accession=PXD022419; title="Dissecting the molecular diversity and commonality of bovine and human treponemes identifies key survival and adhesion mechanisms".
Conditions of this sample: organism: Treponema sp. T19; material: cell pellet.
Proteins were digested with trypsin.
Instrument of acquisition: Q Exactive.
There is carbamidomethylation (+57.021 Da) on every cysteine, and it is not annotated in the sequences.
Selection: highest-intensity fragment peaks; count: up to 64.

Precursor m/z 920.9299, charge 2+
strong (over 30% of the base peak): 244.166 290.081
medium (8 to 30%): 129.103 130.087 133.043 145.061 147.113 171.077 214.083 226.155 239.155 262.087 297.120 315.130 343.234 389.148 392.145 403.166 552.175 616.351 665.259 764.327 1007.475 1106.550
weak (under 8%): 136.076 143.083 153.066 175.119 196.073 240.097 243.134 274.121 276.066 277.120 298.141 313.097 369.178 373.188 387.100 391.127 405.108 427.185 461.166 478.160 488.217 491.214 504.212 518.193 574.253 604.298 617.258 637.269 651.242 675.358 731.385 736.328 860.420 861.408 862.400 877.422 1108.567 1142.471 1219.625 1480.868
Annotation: y1-18 at 129.103, y1-17 at 130.087, imm. C(cam) at 133.043, b2 at 145.061, y1 at 147.113, b3-18 at 214.083, y2-18 at 226.155, y2 at 244.166, b4-18 at 315.130, y3 at 343.234, int. CIV at 373.188, int. EDC-18 at 387.100, int. DCI at 389.148, int. TCE at 391.127, int. FED at 392.145, int. CEL at 403.166, int. EDC at 405.108, int. STCE at 478.160, int. DCIV at 488.217, int. VFED at 491.214, int. TCEL at 504.212, int. EDCI at 518.193, int. FEDC at 552.175, y5 at 616.351, y6 at 731.385, y7 at 860.420, y8 at 1007.475, y9 at 1106.550, y10 at 1219.625
Ranking: {"GSSTCELVFEDCIVPK": 0.99}
Formula: C78H125N19O28S2 | Bond coverage: 10 of 15 | Protein: Cyclohex-1-ene-1-carbonyl-CoA dehydrogenase (HMPREF9195_00088, A0AA87THK4) | Position in protein: 211-226 | Observed mass: 1839.845 Da | Order taken from the database: G1-S2, S3-E6, C12-I13